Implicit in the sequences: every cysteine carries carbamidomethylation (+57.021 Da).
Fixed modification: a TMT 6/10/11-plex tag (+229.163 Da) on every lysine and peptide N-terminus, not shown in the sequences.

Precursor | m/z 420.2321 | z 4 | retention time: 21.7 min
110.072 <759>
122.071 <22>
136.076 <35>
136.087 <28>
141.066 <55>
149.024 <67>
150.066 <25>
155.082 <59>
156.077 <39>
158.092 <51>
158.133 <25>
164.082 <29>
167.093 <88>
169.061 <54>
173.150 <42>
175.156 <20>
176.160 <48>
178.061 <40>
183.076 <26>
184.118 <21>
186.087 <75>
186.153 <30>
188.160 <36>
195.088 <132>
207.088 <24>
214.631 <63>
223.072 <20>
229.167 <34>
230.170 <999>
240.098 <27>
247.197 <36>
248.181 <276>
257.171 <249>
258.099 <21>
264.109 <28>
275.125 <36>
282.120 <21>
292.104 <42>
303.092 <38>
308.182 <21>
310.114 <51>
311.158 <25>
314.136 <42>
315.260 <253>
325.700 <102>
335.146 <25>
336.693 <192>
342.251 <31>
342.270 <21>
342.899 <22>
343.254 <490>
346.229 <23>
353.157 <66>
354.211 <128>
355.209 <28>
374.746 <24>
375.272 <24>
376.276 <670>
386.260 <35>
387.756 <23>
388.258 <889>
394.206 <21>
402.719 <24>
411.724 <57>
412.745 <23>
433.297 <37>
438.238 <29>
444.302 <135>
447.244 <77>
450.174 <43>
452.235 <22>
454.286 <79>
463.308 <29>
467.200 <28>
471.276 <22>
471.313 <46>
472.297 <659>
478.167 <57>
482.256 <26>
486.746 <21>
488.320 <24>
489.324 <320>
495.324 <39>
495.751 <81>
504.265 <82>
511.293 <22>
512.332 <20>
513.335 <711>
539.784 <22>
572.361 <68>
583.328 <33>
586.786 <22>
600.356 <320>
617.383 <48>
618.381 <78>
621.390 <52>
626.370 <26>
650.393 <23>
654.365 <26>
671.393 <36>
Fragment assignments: 110.072 = imm(H) | 158.092 = int AN-CO | 167.093 = int GH-CO | 186.087 = int AN | 195.088 = int GH | 230.170 = tag ion | 257.171 = y2++ | 275.125 = int HH | 310.114 = int N[Deamidated]GH | 315.260 = a1 | 325.700 = y3++ | 343.254 = b1 | 354.211 = y4++ | 376.276 = y1 | 411.724 = y5++ | 444.302 = a2 | 447.244 = y6++ | 454.286 = b2-H2O | 472.297 = b2 | 495.324 = y2-H2O | 495.751 = y7-NH3++ | 504.265 = y7++ | 513.335 = y2 | 539.784 = y8++ | 572.361 = a3 | 583.328 = b3-NH3 | 600.356 = b3 | 650.393 = y3 | 654.365 = b4-NH3 | 671.393 = b4
Rank 1: IEQANAN[Deamidated]GHHK (confident, 99%)
Modifications: deamidation on N7; Molecular formula: C66[13C]8H118N20[15N]2O22; Monoisotopic mass: 1676.9000 Da; Mass error: -0.4 ppm; Intensity explained: 63%; Cleavages seen: 10 of 10; Protein match: Flap endonuclease 1 (FEN1, Q9GZ01); Protein's organism: Plasmodium falciparum; Measured neutral mass: 1676.899 Da; Residues whose order the peaks leave open: none

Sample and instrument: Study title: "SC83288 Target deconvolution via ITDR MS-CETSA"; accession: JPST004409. Origin (species): Plasmodium falciparum. Sample conditions: run type: fraction series; material: live cells; treatment: SC83288 dose series and vehicle (DMSO); thermal challenge temperature: 37 °C; TMT channels: 10-point SC83288 concentration range and DMSO; fraction: 8. The digestion used trypsin. MS2 spectra: HCD, acquired on Q Exactive.